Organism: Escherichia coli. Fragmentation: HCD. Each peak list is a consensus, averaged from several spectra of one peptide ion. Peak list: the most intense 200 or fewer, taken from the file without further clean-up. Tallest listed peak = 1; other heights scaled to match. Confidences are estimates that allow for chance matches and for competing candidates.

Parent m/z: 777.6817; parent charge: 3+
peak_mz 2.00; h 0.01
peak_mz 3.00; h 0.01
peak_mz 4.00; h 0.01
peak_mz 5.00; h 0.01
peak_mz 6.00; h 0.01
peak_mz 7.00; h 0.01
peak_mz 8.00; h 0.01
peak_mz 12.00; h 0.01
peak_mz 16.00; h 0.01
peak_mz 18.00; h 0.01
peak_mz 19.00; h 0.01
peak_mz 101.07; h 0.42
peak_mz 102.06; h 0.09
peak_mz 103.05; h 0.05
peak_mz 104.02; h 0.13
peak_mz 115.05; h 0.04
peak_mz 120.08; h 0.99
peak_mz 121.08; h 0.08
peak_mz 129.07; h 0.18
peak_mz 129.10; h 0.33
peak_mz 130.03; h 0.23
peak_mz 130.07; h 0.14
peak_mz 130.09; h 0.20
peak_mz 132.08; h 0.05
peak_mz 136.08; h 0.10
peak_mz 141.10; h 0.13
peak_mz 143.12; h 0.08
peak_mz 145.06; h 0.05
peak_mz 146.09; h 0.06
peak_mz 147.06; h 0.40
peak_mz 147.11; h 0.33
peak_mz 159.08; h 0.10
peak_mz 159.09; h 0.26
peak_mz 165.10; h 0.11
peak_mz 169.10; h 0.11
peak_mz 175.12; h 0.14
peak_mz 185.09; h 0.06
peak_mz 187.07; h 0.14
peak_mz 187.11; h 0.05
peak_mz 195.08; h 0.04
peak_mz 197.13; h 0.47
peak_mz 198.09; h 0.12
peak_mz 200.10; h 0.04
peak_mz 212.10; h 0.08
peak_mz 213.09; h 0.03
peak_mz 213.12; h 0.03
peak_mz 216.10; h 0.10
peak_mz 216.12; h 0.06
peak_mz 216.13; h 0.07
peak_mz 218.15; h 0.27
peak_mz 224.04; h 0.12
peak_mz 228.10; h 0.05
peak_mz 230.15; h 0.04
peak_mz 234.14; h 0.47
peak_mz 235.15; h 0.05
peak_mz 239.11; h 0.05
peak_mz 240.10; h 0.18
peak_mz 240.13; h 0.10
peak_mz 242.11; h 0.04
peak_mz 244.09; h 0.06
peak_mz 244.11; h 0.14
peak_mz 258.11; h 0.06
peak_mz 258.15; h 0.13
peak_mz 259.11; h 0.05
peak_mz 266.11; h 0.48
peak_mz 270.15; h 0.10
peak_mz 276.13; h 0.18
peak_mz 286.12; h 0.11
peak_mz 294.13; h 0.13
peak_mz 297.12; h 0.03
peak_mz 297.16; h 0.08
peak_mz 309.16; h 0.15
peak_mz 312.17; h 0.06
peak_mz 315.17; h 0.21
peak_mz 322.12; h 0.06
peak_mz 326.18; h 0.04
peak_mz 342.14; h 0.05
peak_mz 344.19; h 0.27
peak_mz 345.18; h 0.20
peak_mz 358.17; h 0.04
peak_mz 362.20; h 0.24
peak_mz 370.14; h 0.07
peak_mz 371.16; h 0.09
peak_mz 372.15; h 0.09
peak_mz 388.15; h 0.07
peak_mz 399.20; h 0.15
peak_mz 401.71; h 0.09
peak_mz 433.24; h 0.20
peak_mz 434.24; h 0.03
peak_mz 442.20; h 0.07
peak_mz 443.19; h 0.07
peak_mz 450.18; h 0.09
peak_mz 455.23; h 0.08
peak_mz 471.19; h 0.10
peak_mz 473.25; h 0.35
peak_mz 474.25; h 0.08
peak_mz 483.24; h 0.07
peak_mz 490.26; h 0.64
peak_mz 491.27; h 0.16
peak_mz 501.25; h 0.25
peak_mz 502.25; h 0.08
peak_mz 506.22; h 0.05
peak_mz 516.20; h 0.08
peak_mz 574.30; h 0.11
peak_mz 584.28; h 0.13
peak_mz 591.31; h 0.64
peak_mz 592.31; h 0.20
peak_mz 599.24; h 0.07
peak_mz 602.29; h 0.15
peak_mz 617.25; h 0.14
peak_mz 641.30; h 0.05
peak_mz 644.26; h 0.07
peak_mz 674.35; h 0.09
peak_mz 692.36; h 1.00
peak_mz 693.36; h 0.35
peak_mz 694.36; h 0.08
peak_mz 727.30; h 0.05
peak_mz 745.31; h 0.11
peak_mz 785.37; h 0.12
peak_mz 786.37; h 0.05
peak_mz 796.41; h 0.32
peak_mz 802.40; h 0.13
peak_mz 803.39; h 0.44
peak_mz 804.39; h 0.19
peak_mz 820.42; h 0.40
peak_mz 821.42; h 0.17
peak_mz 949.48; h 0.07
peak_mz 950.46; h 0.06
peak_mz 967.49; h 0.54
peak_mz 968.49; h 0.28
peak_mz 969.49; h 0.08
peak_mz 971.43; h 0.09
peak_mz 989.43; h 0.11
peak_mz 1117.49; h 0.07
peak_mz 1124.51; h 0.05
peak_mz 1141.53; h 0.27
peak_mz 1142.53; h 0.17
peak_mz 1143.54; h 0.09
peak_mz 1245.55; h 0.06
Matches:
* SGIGWTGSGGEQQC(ox)FQTTGAQSK (confident)
PTMs: oxidation on C14 | Elemental formula: C96H147N29O37S | Backbone bonds with an ion: 17 of 22 | Species: Escherichia coli | Stretches of unproven order: S1-G2, G7-E11
Peak labels: 147.11 (y(1)+), 234.14 (y(2)+), 362.20 (y(3)+), 433.24 (y(4)+), 490.26 (y(5)+), 591.31 (y(6)+), 692.36 (y(7)+), 820.42 (y(8)+), 967.49 (y(9)+), 145.06 (b(2)+), 258.15 (b(3)+), 315.17 (b(4)+), 501.25 (b(5)+), 602.29 (b(6)+), 989.43 (b(11)+), 1117.49 (b(12)+), 1245.55 (b(13)+), 129.10 (y(1)-H2O+), 130.09 (y(1)-NH3+), 216.13 (y(2)-H2O+), 344.19 (y(3)-H2O+), 345.18 (y(3)-NH3+), 674.35 (y(7)-H2O+), 802.40 (y(8)-H2O+), 401.71 (y(8)-H2O++), 949.48 (y(9)-H2O+), 950.46 (y(9)-NH3+), 240.13 (b(3)-H2O+), 297.16 (b(4)-H2O+), 483.24 (b(5)-H2O+), 584.28 (b(6)-H2O+), 641.30 (b(7)-H2O+), 971.43 (b(11)-H2O+), 230.15 (a(3)+), 473.25 (a(5)+), 574.30 (a(6)+), 115.05 (int. GG), 129.07 (int. GA), 159.08 (int. TG), 187.07 (int. GE), 198.09 (int. QS-H2O), 200.10 (int. AQ), 216.10 (int. QS), 216.12 (int. GW-CO), 240.10 (int. EQ-H2O), 244.09 (int. GGE), 244.11 (int. GW), 258.11 (int. EQ), 259.11 (int. GSGG), 276.13 (int. FQ), 358.17 (int. TGAQ), 372.15 (int. GGEQ), 443.19 (int. GEQQ), 101.07 (immonium Q), 102.06 (immonium E), 120.08 (immonium F), 159.09 (immonium W), 121.08 (immonium F 13C), 235.15 (y(2)+ 13C), 434.24 (y(4)+ 13C), 474.25 (a(5)+ 13C), 491.27 (y(5)+ 13C), 502.25 (b(5)+ 13C), 592.31 (y(6)+ 13C), 693.36 (y(7)+ 13C), 694.36 (y(7)+ 13C2), 821.42 (y(8)+ 13C), 968.49 (y(9)+ 13C), 969.49 (y(9)+ 13C2)